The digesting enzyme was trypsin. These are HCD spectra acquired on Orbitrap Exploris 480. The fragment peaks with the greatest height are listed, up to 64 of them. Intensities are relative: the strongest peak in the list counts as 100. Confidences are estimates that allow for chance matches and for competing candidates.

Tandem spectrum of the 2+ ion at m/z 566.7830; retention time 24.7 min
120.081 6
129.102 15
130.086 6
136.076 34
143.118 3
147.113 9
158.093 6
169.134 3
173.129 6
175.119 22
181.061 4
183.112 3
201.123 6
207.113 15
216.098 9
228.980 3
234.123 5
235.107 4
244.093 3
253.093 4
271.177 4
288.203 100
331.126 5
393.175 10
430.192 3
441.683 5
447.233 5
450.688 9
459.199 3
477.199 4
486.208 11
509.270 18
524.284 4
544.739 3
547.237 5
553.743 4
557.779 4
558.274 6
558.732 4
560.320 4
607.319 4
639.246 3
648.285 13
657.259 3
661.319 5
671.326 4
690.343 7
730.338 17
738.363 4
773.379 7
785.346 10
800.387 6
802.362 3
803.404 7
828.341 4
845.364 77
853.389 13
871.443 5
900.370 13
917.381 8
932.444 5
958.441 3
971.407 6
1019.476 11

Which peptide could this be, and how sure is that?
1. DSLREEDLR (0.99)

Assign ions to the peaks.
m/z 175.12: y1+
m/z 288.20: y2+
m/z 661.32: y5+
m/z 509.27: y8++
m/z 730.34: b6+
m/z 845.36: b7+
m/z 958.44: b8+
m/z 158.09: y1-NH3+
m/z 271.18: y2-NH3+
m/z 800.39: y6-NH3+
m/z 828.34: b7-NH3+
m/z 557.78: precursor-H2O++
m/z 558.27: precursor-NH3++
m/z 173.13: int(SL-CO)
m/z 183.11: int(SL-H2O)
m/z 201.12: int(SL)